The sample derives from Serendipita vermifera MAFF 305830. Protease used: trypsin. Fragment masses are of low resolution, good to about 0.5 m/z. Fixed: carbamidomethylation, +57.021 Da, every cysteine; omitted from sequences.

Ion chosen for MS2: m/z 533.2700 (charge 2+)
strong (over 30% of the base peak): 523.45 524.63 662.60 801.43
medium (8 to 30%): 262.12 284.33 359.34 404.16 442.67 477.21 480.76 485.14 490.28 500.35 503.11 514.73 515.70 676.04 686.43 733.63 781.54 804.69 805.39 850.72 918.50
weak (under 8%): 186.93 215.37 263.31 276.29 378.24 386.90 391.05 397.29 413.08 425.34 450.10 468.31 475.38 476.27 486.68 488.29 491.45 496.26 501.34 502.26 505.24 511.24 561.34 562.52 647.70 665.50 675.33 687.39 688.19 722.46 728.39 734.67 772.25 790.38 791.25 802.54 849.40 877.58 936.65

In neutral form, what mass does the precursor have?
That works out to 1064.525 Da: (m/z − 1.00728) × 2.

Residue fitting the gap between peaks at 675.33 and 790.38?
Subtraction gives 115.05, which matches the residue mass of aspartate (D) (115.03).

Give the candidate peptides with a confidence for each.
FNAATAVDTR
P(correct): 99%

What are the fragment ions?
276.29 [y2] | 490.28 [y4] | 561.34 [y5] | 662.60 [y6] | 733.63 [y7] | 804.69 [y8] | 918.50 [y9] | 262.12 [b2] | 404.16 [b4] | 505.24 [b5] | 675.33 [b7] | 790.38 [b8] | 488.29 [b5-NH3] | 524.63 [p-H2O^2] | 491.45 [y4 iso1] | 734.67 [y7 iso1]

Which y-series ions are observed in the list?
y2, y4, y5, y6, y7, y8 and y9.